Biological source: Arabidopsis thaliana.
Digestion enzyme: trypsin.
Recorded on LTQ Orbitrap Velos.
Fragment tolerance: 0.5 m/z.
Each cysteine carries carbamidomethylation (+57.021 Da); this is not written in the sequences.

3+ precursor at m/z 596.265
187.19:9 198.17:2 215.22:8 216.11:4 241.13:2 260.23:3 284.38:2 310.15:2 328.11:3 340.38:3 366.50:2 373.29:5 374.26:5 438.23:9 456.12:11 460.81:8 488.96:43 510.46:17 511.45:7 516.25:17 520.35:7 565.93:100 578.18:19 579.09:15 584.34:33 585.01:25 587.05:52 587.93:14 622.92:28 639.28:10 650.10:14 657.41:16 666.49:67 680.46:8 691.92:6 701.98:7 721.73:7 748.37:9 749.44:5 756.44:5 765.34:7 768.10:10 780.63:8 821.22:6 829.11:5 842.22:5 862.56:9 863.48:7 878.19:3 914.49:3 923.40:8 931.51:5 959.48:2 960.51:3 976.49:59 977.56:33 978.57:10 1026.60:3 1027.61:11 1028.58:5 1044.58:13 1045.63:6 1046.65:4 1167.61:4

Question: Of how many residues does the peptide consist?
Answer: Its length is 15 residues.

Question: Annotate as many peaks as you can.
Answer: 488.96 = y4; 460.81 = y7++; 565.93 = y9++; 622.92 = y10++; 666.49 = y11++; 516.25 = y13+++; 241.13 = b2; 328.11 = b3; 456.12 = b4; 1167.61 = b10; 584.34 = b10++; 650.10 = b11++; 310.15 = b3-H2O; 438.23 = b4-H2O; 639.28 = b6-H2O; 657.41 = y11-H2O++ or b6

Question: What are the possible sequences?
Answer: (pyro)-QESQSNPLHYMDQAR 99%